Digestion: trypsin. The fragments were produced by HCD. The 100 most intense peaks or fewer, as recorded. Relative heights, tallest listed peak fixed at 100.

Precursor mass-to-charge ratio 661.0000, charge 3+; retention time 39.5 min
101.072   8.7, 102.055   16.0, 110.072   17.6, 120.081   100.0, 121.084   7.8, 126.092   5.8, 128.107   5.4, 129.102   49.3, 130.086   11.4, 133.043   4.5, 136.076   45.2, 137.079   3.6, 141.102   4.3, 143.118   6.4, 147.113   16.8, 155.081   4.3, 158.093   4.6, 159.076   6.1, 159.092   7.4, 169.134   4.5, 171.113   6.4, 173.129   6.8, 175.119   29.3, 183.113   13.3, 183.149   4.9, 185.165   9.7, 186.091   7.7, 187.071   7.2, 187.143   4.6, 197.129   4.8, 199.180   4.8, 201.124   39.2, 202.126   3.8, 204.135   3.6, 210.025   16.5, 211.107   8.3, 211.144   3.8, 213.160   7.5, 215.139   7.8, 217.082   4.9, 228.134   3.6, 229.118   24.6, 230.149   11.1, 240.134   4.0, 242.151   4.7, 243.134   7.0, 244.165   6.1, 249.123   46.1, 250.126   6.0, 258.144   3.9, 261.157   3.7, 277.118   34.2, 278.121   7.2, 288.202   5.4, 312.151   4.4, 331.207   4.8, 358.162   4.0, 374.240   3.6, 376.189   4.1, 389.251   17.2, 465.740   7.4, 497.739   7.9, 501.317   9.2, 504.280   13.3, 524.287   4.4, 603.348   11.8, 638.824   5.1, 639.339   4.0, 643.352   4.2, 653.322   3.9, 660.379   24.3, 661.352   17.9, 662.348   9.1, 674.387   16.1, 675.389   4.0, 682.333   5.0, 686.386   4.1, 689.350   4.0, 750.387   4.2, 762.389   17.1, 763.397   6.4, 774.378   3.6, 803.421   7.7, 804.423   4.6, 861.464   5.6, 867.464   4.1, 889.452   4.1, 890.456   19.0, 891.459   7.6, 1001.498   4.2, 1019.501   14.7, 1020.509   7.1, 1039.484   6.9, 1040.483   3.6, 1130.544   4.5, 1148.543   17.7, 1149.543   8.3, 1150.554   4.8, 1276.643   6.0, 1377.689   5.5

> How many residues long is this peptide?
It contains 17 residues.

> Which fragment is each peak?
120.08 [imm. F], 249.12 [a2], 277.12 [b2], 175.12 [y1], 890.46 [y8], 1148.54 [y10], 389.25 [y3], 674.39 [y6], 102.06 [imm. E], 1019.50 [y9], 504.28 [y4], 603.35 [y5], 1149.54 [y10 13C], 121.08 [imm. F 13C], 803.42 [y7], 891.46 [y8 13C], 278.12 [b2 13C], 1020.51 [y9 13C], 1276.64 [y11], 250.13 [a2 13C], 1377.69 [y12], 288.20 [y2], 638.82 [y11(2+)], 1150.55 [y10 13C2], 804.42 [y7 13C], 158.09 [y1-NH3], 1130.54 [y10-H2O], 1001.50 [y9-H2O], 376.19 [b3], 675.39 [y6 13C], 358.16 [internal EVE], 689.35 [y12(2+)]

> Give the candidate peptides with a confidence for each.
FEVEVTKEESEAVDTLR
Reliability: 0.99

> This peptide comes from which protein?
Dynein axonemal heavy chain 8 (DNAH8, Q96JB1), residues 1153 to 1169.

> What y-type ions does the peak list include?
y1, y2, y3, y4, y5, y6, y7, y8, y9, y10, y11 and y12.